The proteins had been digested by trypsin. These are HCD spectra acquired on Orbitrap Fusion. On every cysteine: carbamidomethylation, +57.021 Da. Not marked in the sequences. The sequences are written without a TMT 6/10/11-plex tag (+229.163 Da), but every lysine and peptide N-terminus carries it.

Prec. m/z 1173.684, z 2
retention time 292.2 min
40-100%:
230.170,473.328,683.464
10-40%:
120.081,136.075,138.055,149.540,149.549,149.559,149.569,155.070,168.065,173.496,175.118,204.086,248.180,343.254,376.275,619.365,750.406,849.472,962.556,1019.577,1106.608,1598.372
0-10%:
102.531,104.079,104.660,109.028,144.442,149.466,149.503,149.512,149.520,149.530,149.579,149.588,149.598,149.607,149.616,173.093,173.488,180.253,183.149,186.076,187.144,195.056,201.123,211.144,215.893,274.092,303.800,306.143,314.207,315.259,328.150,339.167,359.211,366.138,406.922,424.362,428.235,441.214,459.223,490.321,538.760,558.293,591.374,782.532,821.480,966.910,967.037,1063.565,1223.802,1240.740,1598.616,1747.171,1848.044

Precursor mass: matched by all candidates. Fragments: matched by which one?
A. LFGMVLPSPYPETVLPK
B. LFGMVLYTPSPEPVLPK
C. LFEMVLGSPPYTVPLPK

Result: C, LFEMVLGSPPYTVPLPK.

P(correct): 0.99
Labelled peaks:
mz,ion
120.081,immonium F
136.075,immonium Y
183.149,int. PL-28
201.123,int. TV
211.144,int. PL
230.170,tag ion
315.259,a1
339.167,int. GSPP
343.254,b1
376.275,y1
459.223,int. PPYT
473.328,y2
490.321,b2
558.293,int. PPYTV
591.374,a3
619.365,b3
683.464,y4
750.406,b4
782.532,y5
821.480,a5
849.472,b5
962.556,b6
1019.577,b7
1106.608,b8
1240.740,y9